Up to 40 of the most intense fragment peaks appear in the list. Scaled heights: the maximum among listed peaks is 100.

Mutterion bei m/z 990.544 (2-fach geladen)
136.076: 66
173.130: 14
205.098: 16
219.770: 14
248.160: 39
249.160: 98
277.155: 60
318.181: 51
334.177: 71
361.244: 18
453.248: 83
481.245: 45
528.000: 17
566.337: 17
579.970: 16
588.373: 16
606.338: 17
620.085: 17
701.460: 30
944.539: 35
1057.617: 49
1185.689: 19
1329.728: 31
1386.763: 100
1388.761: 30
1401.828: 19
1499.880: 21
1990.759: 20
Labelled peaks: 248.160 y2 +TK | 361.244 y3 +I | 588.373 y5 +NL | 701.460 y6 +I | 944.539 y8 +QD | 1057.617 y9 +I | 1185.689 y11 +GA | 1329.728 y13 +GS | 1386.763 y14 +G | 277.155 b2 +YI | 334.177 b3 +G | 481.245 b4 +F | 249.160 a2 | 453.248 a4 | 205.098 int(GF) | 318.181 int(IGF) | 136.076 immonium Y
Proposed sequence: YIGFIGGSGAIQDINLITK, 0.99
Modifications: none | Calculated monoisotopic mass: 1979.0728 Da | Matched intensity: 80%

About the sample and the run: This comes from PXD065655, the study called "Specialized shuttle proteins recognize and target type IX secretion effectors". Origin (species): Flavobacterium johnsoniae. The sample: strain: CJ1827 (streptomycin-resistant derivative of ATCC 17061); material: cell lysate; medium: Casitone Yeast Extract (CYE); extract: anti-GFP co-immunoprecipitation after DSSO cross-linking. Peptides were generated by digestion with trypsin. Measurements were performed with Q Exactive Plus as the instrument. Charge deconvolution was applied to those fragments whose charge was readable.